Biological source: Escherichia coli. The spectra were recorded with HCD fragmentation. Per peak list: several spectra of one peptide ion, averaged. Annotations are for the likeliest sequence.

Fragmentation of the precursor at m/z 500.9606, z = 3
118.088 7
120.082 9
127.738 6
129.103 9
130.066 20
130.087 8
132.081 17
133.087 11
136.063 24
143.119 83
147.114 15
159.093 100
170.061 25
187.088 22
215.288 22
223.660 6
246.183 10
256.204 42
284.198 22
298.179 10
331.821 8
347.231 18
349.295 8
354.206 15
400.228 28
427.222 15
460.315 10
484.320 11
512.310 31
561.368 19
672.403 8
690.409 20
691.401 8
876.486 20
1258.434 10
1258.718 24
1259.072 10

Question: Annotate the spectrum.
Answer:
y(1) +K: 147.114
y(2) +V: 246.183
y(3) +T: 347.231
y(4) +L: 460.315
y(5) +T: 561.368
y(6) +E: 690.409
y(7) +W: 876.486
b(2) +[Carbamidomethyl]-IL: 284.198
b(4) +DL: 512.310
y(1)-18: 129.103
y(1)-17: 130.087
y(6)-18: 672.403
a(1): 143.119
a(2): 256.204
a(4): 484.320
immonium W: 159.093
y(6) isotope: 691.401

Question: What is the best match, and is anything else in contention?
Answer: [Carbamidomethyl]-ILDLIWETLTVK
Estimated probability: 98%

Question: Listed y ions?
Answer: y1, y2, y3, y4, y5, y6 and y7.

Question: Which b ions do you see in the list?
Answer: b2 and b4.

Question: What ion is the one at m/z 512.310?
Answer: The m/z 512.310 peak is b(4), meaning the first 4 residues (ILDL), charge 1+.

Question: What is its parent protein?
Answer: Uncharacterized protein YjaG (yjaG, P32680), residues 51 to 62.